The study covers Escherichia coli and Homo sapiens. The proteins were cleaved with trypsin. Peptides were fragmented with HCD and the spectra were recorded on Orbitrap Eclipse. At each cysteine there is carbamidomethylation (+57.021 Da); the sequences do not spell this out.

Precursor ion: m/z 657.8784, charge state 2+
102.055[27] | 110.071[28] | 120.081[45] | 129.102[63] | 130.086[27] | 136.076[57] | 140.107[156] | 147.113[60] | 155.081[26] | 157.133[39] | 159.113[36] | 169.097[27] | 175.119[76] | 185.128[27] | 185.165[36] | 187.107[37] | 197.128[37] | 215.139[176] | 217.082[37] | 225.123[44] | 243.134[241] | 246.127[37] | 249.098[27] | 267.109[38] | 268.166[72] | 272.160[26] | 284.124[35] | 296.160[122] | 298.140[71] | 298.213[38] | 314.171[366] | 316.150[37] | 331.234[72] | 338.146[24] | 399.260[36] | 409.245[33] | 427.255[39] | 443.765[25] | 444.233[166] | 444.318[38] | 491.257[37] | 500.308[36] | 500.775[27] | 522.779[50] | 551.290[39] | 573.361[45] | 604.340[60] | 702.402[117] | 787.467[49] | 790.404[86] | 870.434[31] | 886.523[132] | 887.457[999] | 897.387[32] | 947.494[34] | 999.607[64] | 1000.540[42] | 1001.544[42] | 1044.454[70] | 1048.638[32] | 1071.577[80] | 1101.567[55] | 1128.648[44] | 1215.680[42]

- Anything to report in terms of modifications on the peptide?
  Yes. Modification entry: propionylation on K5 and propionylation on K9.

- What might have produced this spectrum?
  1. VSELK(prop)EELK(prop)K, very likely, 90%

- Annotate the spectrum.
    102.06 imm E
  129.10 y1-H2O
  130.09 y1-NH3
  147.11 y1
  159.11 a2
  169.10 b2-H2O
  187.11 b2
  298.14 b3-H2O
  316.15 b3
  331.23 y2
  443.77 y6(2+)
  444.32 y3
  500.31 y7(2+)
  573.36 y4
  702.40 y5
  886.52 y6
  999.61 y7
  1128.65 y8
  1215.68 y9

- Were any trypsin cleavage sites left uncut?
  Zero.

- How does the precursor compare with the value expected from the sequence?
  The computed m/z is 657.8794; the error is therefore -1.5 ppm.

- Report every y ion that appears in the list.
  y1, y2, y3, y4, y5, y6, y7, y8 and y9.

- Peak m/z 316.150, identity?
  You are looking at b3 at m/z 316.150, which corresponds to the first 3 residues (VSE), charge 1+.